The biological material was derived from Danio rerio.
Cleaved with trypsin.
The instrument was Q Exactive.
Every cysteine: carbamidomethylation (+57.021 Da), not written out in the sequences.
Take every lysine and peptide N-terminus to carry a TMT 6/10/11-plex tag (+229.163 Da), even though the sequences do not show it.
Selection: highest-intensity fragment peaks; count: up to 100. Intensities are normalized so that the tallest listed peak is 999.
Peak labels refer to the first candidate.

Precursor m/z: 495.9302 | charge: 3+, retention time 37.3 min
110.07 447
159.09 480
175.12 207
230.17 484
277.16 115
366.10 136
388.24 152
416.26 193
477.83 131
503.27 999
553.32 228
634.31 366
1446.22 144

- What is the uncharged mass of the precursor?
  The neutral mass is 1484.769 Da, from (m/z − 1.00728) × 3.

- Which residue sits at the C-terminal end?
  Arginine (R)

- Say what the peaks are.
  110.07  imm(H)
159.09  imm(W)
175.12  y1
230.17  intact tag
277.16  y4 2+
388.24  b2
416.26  y3
503.27  b3
553.32  y4
634.31  b4

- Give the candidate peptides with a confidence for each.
  SADMLWHIQR (99%)

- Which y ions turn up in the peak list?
  y1, y3 and y4.

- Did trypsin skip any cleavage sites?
  No.

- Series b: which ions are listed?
  b2, b3 and b4.

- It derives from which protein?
  L-lactate dehydrogenase B-B chain (ldhbb, Q6DGK2), residues 320 to 329.